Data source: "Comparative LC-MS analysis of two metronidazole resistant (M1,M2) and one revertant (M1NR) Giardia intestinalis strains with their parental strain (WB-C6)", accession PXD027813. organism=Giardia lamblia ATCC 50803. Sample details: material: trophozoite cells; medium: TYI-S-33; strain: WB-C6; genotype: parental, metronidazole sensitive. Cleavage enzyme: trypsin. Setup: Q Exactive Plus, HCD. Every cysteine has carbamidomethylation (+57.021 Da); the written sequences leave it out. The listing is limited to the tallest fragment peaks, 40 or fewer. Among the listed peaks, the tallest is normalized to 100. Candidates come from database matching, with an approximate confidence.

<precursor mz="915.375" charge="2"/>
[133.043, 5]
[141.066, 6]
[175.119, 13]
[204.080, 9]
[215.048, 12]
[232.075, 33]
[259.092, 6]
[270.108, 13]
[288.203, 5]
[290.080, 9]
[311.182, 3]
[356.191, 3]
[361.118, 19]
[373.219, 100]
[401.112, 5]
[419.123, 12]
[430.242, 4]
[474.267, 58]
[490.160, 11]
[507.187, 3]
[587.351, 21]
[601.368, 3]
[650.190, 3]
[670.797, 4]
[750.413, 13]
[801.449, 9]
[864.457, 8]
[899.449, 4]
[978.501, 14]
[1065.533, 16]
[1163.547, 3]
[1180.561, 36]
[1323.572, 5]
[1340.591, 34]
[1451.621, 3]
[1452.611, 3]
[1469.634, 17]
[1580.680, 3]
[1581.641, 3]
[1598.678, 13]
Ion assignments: 175.119 [y1]; 373.219 [y3]; 474.267 [y4]; 587.351 [y5]; 750.413 [y6]; 864.457 [y7]; 978.501 [y8]; 1065.533 [y9]; 1180.561 [y10]; 1340.591 [y11]; 670.797 [y11(2+)]; 1469.634 [y12]; 1598.678 [y13]; 232.075 [b2]; 361.118 [b3]; 490.160 [b4]; 650.190 [b5]; 356.191 [y3-17]; 1323.572 [y11-17]; 1451.621 [y12-18]; 1452.611 [y12-17]; 1581.641 [y13-17]; 204.080 [a2]; 259.092 [internal EE]; 290.080 [internal CE]; 401.112 [internal CEE-18]; 419.123 [internal CEE]; 133.043 [immonium C(cam)]
Rank 1: ACEECN(+0.98)SNNYLTPTR
ID confidence: confident, 99%
Modified residues: deamidation on N6
Bond coverage: 12 of 14
Species: Giardia intestinalis